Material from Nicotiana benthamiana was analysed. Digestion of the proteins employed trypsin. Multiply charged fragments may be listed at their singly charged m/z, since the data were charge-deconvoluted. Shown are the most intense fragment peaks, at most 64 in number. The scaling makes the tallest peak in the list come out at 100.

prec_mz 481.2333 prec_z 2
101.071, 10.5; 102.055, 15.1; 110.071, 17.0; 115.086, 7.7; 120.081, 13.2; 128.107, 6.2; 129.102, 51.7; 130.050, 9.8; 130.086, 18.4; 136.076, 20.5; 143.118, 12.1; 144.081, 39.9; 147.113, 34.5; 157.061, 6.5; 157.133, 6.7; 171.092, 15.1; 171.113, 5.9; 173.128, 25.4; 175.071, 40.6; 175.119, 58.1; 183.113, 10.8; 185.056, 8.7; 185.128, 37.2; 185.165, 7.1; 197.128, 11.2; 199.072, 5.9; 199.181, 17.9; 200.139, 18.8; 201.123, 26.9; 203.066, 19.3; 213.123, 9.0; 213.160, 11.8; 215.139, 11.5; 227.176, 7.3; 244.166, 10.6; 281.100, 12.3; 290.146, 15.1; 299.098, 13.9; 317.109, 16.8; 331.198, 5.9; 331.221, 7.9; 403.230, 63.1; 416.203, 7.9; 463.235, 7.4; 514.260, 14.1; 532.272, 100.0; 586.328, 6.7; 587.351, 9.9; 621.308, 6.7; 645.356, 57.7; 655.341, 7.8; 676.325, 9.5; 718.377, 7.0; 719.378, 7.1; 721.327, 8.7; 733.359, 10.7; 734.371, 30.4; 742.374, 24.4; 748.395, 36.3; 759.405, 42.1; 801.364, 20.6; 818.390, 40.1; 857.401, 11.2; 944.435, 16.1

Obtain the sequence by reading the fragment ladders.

Precursor m/z 481.2333, charge 2+, neutral mass 960.452 Da.

y-ion ladder, read starting at the C-terminus, from H2O plus a proton (19.018):
y1 175.119: +156.101 = R
y2 290.146: +115.027 = D
y3 403.230: +113.084 = L/I
y4 532.272: +129.042 = E
y5 645.356: +113.084 = L/I
y6 759.405: +114.049 = N
Intact peptide (MH+) less the final y ion: 202.05 = possibly D + S (order not shown)

Reading the b ions from the N-terminus, with a proton (1.007) as the start:
b2 203.066: +202.059 = possibly A + M, or D + S (order not shown)
b3 317.109: +114.043 = N

These singly charged ions give only part of the sequence: [202.059 Da]NLELDR. Leu and Ile weigh the same, so both are written L.

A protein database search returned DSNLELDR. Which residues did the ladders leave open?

DS accounts for the 202.059 gap (calc. 202.059).
Calculated mass 960.451 Da; observed 960.452 Da.

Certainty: very high
Annotation:
102.055 → E immonium
175.071 → a2
175.119 → y1
185.056 → b2-H2O
203.066 → b2
290.146 → y2
299.098 → b3-H2O
317.109 → b3
403.230 → y3
514.260 → y4-H2O
532.272 → y4
645.356 → y5
742.374 → y6-NH3
759.405 → y6